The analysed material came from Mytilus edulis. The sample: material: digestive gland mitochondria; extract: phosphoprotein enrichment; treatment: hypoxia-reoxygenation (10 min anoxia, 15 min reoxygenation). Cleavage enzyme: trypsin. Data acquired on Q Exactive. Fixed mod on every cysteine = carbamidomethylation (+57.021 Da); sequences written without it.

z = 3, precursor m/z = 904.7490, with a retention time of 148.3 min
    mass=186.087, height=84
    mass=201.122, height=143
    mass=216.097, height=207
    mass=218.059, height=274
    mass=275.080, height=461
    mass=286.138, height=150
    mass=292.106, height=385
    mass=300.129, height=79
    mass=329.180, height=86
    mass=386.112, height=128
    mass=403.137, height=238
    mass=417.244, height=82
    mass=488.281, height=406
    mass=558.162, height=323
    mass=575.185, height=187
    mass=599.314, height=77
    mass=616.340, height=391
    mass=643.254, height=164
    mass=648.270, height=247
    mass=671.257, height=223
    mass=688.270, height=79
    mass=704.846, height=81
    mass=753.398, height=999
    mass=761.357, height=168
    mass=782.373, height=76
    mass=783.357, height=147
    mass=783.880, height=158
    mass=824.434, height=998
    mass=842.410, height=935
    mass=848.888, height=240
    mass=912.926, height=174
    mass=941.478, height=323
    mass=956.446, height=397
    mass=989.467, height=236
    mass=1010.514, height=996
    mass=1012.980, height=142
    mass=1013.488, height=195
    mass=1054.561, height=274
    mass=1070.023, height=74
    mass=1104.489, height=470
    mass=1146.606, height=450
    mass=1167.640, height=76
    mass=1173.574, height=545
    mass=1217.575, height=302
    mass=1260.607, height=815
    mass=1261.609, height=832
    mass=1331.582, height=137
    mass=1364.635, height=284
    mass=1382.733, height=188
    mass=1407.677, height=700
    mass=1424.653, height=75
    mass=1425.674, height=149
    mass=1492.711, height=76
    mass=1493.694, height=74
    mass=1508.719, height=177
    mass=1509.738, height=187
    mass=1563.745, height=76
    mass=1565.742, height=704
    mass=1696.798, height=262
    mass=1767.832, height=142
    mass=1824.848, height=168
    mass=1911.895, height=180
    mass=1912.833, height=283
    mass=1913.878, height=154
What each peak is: y3+ = 417.24; y4+ = 488.28; y5+ = 616.34; y6+ = 753.40; y7+ = 824.43; y8+ = 1010.51; y9+ = 1173.57; y10+ = 1260.61; y11+ = 1407.68; y12+ = 1508.72; y13+ = 1565.74; y14+ = 1696.80; y14++ = 848.89; y15+ = 1767.83; y16+ = 1824.85; y16++ = 912.93; y17++ = 956.45; y18++ = 1012.98; b2+ = 218.06; b3+ = 275.08; b4+ = 403.14; b6+ = 575.19; b7+ = 688.27; y5-NH3+ = 599.31; b4-NH3+ = 386.11; b6-NH3+ = 558.16; GQ internal = 186.09; LS internal = 201.12; SGA internal = 216.10; GDL internal = 286.14; GGQG internal = 300.13; LSGA internal = 329.18; y18++ M+1 = 1013.49; y10+ M+1 = 1261.61
Plausible peptides:
#1 CGGQGDLLSGAMGTFSYWAHQAIER, probability 99%
Modifications: only the fixed ones
Chemical formula: C117H174N34O37S2
Calculated mass: 2711.2221 Da
Precursor error: +1.1 ppm
Bond coverage: 20 of 24
Protein match: ATP-dependent (S)-NAD(P)H-hydrate dehydratase (MEDL_22262, A0A8S3RT37)
Protein's organism: Mytilus edulis
Precursor neutral mass: 2711.225 Da
Order taken from the database: C1-G2, G5-D6, I23-R25